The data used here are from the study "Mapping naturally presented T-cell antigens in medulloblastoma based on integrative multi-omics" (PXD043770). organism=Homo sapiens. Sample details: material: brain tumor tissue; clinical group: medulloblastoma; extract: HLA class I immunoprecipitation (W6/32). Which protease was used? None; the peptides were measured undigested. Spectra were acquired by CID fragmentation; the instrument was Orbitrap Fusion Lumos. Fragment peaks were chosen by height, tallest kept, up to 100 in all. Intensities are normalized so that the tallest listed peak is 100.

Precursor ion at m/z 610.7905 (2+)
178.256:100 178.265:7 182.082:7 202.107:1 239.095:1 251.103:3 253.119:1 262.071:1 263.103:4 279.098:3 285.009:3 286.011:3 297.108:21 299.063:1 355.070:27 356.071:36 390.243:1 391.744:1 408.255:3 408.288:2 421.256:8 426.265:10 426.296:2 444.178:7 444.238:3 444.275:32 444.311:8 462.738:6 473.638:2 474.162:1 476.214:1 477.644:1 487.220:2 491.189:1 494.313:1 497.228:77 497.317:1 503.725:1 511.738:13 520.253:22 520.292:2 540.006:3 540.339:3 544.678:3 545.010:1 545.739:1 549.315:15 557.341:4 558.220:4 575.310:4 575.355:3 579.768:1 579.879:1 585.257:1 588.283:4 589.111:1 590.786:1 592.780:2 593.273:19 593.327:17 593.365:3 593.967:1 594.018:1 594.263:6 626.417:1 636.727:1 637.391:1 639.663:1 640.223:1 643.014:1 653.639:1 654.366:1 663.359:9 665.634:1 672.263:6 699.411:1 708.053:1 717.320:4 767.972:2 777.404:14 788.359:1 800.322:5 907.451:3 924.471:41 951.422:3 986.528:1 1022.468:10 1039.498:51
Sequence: HLGIQNNFDY
P(correct): 99%
Also possible: none in contention
Chemical formula: C55H77N15O17 | Intensity explained: 35% | Source protein: Deoxynucleoside triphosphate triphosphohydrolase SAMHD1 (SAMHD1, Q9Y3Z3) | Location: 322-331 | Species: Homo sapiens | Observed mass: 1219.566 Da
What each peak is:
y1 182.082
y2-H2O 279.098
y2 297.108
b4 421.256
y3 444.178
b8^2+ 462.738
internal NNFD 491.189
b9-NH3^2+ 511.738
b9^2+ 520.253
b5 549.315
y4 558.220
b6 663.359
y5 672.263
b7 777.404
y6 800.322
b8-NH3 907.451
b8 924.471
b9-NH3 1022.468
b9 1039.498